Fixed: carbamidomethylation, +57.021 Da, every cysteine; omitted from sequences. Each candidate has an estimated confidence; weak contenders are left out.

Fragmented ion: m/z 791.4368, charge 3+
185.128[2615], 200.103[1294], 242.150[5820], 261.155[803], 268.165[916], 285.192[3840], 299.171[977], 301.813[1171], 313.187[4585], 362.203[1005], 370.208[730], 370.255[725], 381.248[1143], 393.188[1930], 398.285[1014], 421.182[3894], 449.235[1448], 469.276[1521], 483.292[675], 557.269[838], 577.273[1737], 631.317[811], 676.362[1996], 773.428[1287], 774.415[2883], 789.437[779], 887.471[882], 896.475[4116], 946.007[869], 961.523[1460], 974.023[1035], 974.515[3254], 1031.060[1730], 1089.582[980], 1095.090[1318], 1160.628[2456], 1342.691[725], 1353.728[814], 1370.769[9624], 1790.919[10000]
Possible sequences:
1) LAGALGVPEGHPIAQTAINLSTNK: 99%
Mass error: +1.1 ppm; Share of listed intensity explained: 57%; Protein: Histidine kinase group protein (SMACR_02891, A0A8S8ZH53); Species: Sordaria macrospora; Measured neutral mass: 2371.289 Da
Fragment annotation:
ion	m/z
y2	261.155
y3	362.203
y4	449.235
y6	676.362
y9	961.523
y10	1089.582
y11	1160.628
y13	1370.769
y19^2	974.023
b2	185.128
b3	242.150
b4	313.187
b6	483.292
y13-NH3	1353.728
y15-NH3^2	774.415
a4	285.192
AQ internal	200.103
AIN internal	299.171
PEGH internal	421.182
PEGHPI internal	631.317

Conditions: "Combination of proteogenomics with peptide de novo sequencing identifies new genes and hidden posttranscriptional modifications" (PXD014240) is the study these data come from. The sample was sourced from Sordaria macrospora. Sample conditions: strain: R19027 (wild type); genotype: wild type; genome: PRJNA391581; material: mycelium; time: 7 days; medium: BMM liquid medium; method: trypsin digestion, pH 8. The protease used was trypsin.